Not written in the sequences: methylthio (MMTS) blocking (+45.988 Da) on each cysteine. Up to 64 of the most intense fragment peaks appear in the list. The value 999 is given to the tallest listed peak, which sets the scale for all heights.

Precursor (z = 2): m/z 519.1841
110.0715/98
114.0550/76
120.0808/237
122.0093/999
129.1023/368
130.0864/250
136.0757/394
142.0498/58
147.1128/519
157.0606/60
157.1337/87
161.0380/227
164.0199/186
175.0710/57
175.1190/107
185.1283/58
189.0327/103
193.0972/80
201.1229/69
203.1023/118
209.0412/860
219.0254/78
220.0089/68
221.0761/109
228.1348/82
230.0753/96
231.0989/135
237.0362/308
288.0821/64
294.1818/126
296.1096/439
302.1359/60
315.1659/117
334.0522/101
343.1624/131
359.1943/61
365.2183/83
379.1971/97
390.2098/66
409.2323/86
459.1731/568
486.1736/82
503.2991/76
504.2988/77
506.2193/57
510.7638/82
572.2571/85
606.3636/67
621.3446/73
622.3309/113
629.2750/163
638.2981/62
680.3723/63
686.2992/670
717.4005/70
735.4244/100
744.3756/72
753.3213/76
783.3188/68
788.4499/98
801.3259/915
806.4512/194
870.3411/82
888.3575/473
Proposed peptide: CSDGGIYCK
ID confidence: almost certain
Mods: only the fixed ones | Calculated monoisotopic mass: 1036.3486 Da | Cleavages seen: 8 of 8 | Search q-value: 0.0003 | Protein: 1,4-alpha-glucan branching enzyme (Gbe1, A0A0G2JTB2) | Protein's organism: Rattus norvegicus | Measured neutral mass: 1036.354 Da
Identified fragments: 122.01: a1 | 129.10: y1-H2O | 130.09: y1-NH3 | 136.08: immonium Y | 147.11: y1 | 209.04: a2 | 219.03: b2-H2O | 228.13: internal GGI | 230.08: internal DGG | 237.04: b2 | 296.11: y2 | 334.05: b3-H2O | 343.16: internal DGGI | 459.17: y3 | 572.26: y4 | 629.28: y5 | 686.30: y6 | 783.32: y7-H2O | 801.33: y7 | 870.34: y8-H2O | 888.36: y8

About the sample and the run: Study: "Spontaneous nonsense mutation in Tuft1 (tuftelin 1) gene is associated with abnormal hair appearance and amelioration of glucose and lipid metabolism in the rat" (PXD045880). The biological material was derived from Rattus norvegicus. Conditions of this sample: strain: BXH6 recombinant inbred; material: liver; genotype: wild type. Enzyme used for proteolysis: trypsin. Fragment spectra were generated by HCD and measured on Orbitrap Exploris 480.